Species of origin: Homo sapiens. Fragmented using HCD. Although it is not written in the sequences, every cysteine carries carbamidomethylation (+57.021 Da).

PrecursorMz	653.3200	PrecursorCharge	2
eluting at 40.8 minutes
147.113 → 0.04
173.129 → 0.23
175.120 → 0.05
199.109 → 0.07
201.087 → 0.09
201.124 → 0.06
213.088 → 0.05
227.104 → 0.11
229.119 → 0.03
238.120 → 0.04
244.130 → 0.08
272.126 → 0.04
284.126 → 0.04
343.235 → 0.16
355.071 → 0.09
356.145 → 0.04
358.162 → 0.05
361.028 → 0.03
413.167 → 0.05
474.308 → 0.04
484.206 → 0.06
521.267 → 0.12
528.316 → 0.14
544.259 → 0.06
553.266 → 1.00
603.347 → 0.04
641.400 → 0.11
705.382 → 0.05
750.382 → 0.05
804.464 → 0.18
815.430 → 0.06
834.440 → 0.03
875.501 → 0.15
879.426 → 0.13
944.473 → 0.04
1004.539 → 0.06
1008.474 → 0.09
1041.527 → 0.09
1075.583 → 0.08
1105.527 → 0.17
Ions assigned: 175.120: y1 +R, 474.308: y4 +SLV, 603.347: y5 +E, 750.382: y6 +M(ox), 879.426: y7 +E, 1008.474: y8 +E, 1105.527: y9 +P, 553.266: y9²⁺, 201.124: b2 +SL, 815.430: y7-CH4SO, 944.473: y8-CH4SO, 1041.527: y9-CH4SO, 521.267: y9-CH4SO²⁺, 544.259: y9-H2O²⁺, 173.129: a2, 199.109: int(PE-CO), 227.104: int(PE), 356.145: int(PEE)
Candidates, best first:
  SLPEEM(ox)ESLVR (prob. 90%)
Elemental formula: C54H92N14O21S; Mass error: -2.1 ppm; Species: Homo sapiens; Neutral mass: 1304.625 Da